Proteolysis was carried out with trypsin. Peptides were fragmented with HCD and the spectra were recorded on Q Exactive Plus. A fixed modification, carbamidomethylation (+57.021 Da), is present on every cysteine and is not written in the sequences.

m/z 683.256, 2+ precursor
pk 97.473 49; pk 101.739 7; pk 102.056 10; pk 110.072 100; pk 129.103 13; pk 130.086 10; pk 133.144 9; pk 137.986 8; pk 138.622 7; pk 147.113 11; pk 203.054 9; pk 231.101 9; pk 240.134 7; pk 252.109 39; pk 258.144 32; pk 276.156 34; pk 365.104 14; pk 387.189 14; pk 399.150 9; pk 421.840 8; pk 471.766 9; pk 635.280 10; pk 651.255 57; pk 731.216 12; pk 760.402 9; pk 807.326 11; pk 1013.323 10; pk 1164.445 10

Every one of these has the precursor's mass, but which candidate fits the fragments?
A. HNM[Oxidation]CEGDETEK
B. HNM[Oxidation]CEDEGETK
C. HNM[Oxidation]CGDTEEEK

Answer: C
Matched b and y ions by option: 5 for A, 4 for B and 7 for C.

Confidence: 0.99
Identified fragments: 147.113 y1; 276.156 y2; 635.280 y5; 807.326 y7; 252.109 b2; 399.150 b3; 731.216 b6; 129.103 y1-H2O; 130.086 y1-NH3; 258.144 y2-H2O; 387.189 y3-H2O; 1164.445 y10-CH4SO; 651.255 precursor-CH4SO^2; 102.056 immonium E; 110.072 immonium H